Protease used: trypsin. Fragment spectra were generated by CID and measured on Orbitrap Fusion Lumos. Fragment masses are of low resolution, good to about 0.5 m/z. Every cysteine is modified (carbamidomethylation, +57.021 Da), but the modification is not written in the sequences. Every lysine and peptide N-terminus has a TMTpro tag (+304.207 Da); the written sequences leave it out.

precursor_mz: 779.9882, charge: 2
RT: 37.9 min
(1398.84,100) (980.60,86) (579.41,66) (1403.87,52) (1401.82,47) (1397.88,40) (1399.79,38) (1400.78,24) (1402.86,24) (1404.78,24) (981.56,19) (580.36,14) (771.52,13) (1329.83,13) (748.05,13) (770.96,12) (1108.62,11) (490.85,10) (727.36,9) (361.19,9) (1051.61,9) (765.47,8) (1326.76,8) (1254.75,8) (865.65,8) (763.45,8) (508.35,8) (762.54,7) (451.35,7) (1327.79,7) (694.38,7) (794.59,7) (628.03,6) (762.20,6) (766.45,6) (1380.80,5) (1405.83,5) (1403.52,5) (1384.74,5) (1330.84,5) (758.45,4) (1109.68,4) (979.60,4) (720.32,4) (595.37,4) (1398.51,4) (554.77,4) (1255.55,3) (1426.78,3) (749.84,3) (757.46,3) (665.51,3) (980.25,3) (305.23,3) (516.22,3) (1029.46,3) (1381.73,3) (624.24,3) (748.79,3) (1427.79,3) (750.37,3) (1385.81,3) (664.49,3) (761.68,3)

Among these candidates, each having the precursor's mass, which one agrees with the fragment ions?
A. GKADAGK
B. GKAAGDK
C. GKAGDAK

Answer: A
Matched b and y ion counts: 12 for A, 7 for B and 7 for C.

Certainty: 99%
Interpreted peaks:
  451.35 y1
  490.85 b4++
  508.35 y2
  579.41 y3
  580.36 y3 isotope
  694.38 y4
  765.47 y5
  770.96 precursor-H2O++
  794.59 b2
  865.65 b3
  980.60 b4
  981.56 b4 isotope
  1051.61 b5
  1108.62 b6
  1109.68 b6 isotope